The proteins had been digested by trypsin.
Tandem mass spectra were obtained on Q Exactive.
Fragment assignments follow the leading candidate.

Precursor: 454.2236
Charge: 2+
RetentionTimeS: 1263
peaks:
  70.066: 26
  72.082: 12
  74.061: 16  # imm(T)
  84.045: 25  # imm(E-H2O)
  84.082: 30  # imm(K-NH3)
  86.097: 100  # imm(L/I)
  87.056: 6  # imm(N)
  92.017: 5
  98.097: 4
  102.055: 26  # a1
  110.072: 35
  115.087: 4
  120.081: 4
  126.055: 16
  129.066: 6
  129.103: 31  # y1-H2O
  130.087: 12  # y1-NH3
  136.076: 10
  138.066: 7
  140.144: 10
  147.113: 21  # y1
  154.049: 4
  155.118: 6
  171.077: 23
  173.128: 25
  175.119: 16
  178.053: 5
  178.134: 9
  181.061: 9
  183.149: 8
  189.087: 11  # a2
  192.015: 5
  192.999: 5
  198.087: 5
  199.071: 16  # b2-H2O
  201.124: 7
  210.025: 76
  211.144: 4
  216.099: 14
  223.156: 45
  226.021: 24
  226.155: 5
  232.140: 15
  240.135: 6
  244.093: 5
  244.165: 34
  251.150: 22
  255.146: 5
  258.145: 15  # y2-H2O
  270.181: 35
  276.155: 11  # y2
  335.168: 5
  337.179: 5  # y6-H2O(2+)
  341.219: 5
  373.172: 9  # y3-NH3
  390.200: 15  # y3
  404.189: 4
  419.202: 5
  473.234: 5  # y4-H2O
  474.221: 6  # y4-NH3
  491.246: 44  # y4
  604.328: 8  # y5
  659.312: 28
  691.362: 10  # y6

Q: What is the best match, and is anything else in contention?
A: ESSLTNEK (very strong, 99%)

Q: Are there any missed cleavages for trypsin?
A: None were missed.

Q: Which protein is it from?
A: Extracellular solute-binding protein, family protein 1 (MSMEG_3111, A0QWY8), residues 368 to 375.